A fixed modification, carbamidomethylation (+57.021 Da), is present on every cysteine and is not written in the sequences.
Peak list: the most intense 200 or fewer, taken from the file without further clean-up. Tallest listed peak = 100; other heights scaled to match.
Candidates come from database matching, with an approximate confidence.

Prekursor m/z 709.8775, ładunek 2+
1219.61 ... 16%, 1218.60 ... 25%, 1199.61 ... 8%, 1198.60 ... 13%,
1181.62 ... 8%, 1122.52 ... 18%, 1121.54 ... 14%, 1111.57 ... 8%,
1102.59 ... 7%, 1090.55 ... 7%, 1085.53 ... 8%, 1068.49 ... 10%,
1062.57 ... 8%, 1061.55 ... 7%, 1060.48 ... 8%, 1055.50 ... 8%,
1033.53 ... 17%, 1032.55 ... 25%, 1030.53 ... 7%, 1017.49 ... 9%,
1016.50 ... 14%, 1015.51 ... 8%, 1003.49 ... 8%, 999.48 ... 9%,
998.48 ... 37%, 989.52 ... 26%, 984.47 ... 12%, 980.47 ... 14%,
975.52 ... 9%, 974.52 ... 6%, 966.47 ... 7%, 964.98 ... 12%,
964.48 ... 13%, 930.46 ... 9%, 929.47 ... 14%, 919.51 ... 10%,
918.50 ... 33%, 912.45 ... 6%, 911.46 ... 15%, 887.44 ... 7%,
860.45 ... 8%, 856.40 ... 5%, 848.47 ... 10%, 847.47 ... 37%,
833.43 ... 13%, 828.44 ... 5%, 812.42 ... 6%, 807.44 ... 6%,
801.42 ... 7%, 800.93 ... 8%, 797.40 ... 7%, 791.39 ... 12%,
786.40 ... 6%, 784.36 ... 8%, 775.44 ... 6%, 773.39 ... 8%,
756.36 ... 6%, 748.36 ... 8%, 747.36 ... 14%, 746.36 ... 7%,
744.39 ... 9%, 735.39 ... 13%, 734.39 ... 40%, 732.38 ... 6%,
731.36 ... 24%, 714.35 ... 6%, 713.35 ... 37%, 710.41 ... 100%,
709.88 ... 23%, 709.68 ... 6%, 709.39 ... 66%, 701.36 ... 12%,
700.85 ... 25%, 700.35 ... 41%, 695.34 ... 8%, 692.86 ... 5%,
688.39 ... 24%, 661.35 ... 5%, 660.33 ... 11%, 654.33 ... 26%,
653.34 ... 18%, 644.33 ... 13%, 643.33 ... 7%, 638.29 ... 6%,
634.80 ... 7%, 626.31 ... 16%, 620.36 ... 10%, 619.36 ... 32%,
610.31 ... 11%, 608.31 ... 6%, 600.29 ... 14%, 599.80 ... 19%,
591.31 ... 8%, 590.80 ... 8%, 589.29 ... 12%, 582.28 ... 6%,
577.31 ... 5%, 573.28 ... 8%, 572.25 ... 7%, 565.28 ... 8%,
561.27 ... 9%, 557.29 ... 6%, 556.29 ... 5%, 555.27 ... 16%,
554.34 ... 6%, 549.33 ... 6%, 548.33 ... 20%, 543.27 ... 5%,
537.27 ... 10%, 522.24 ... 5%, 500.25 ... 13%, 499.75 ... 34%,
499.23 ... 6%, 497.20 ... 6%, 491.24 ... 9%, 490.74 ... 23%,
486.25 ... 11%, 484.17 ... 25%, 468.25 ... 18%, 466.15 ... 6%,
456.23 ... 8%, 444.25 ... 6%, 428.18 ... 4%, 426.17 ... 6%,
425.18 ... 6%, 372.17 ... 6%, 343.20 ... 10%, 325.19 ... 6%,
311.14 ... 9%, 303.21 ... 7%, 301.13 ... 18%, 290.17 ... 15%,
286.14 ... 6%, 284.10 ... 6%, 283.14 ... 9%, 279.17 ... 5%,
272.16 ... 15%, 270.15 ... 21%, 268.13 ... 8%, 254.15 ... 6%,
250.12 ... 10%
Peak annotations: {"290.17": "y3", "688.39": "y7", "775.44": "y8", "975.52": "y10", "272.16": "b3", "343.20": "b4", "444.25": "b5", "573.28": "b6", "644.33": "b7", "731.36": "b8", "929.47": "b10", "1016.50": "b11", "828.44": "y9-H2O", "254.15": "b3-H2O", "325.19": "b4-H2O", "555.27": "b6-H2O", "626.31": "b7-H2O", "713.35": "b8-H2O", "911.46": "b10-H2O", "998.48": "b11-H2O", "1111.57": "b12-H2O", "1198.60": "b13-H2O", "701.36": "prec-NH3(2+)", "709.88": "prec(2+)", "268.13": "SPT-H2O internal", "286.14": "SPT internal", "557.29": "PTSLSA internal", "714.35": "b8-H2O iso1", "912.45": "b10-H2O iso1", "930.46": "b10 iso1", "999.48": "b11-H2O iso1", "1199.61": "b13-H2O iso1"}
Best match: TIGATEASPTSLSAL
Confidence in the match: high, 90%
Close rivals: none found
Mods: none; Formula: C60H103N15O24; Theoretical neutral mass: 1417.7300 Da; Error: +7.3 ppm; Explained intensity: 22%; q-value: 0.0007; Order not fixed by the main ion series: T1-G3, P9-T10, S13-L15

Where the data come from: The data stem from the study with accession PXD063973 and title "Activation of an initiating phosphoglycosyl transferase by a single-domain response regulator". Sample: Myxococcus xanthus DK 1622. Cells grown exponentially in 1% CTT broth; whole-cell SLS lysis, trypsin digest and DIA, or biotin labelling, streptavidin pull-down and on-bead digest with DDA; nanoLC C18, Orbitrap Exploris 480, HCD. The sample: strain: DK1622 background; material: cells. The enzyme used for digestion was trypsin. These are HCD spectra acquired on Orbitrap Exploris 480.